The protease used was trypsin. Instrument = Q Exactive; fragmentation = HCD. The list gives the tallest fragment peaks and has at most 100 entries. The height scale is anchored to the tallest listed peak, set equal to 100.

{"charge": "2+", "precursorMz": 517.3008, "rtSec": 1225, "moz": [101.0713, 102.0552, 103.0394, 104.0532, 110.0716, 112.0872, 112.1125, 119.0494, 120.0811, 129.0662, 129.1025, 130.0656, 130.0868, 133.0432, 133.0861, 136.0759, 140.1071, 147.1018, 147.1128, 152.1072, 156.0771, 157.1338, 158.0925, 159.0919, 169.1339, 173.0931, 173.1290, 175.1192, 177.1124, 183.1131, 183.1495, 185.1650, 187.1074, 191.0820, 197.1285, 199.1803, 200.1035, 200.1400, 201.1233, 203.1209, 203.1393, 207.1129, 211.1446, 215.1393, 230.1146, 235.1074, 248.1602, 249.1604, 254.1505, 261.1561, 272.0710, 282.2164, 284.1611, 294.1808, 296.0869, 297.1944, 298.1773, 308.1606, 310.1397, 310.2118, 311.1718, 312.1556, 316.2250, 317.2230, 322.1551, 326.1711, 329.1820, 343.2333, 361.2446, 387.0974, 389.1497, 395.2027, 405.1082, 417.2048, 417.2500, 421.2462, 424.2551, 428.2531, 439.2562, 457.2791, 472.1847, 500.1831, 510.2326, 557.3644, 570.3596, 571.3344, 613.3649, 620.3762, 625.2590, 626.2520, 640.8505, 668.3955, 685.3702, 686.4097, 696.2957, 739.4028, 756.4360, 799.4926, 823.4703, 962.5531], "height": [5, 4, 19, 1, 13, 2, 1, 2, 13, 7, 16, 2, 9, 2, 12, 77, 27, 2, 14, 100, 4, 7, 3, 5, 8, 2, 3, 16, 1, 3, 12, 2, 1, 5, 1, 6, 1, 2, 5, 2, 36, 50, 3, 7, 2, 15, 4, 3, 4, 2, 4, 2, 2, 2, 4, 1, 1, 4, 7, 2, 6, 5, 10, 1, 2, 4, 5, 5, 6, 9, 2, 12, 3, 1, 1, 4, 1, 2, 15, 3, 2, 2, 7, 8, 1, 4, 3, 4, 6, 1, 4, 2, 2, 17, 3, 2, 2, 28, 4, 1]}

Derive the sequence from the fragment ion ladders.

A neutral mass of 1032.587 Da follows from the precursor at m/z 517.3008 with charge 2+.

Beginning at water plus a proton (19.018), read the y ions from the C-terminus:
y1 147.1128: +128.0950 = K
y2 248.1602: +101.0474 = T
y3 361.2446: +113.0844 = L/I
y ion 557.3644: +196.1198 = tentatively P + V, order unknown
y ion 686.4097: +129.0453 = E
y ion 799.4926: +113.0829 = L/I
y ion 962.5531: +163.0605 = Y
Taking the last y ion from MH+ leaves 71.04 = A

What the steps support is AYLE[196.1198]LTK; they leave the rest open. L = Leu or Ile.

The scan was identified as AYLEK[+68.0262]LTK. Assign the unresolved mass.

- K[+68.0262]: calculated 196.121, observed 196.1198
Its calculated mass is 1032.586 Da, and the precursor gives 1032.587.

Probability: 90%
Annotation:
y1+	147.1128
y2+	248.1602
y3+	361.2446
y4+	557.3644
y5+	686.4097
y6+	799.4926
y7+	962.5531
b2+	235.1074
y1-H2O+	129.1025
y1-NH3+	130.0868
y3-H2O+	343.2333
y5-H2O+	668.3955
a2+	207.1129
int LEK[+68.0262]-H2O	421.2462
int LEK[+68.0262]	439.2562
imm. E	102.0552
imm. Y	136.0759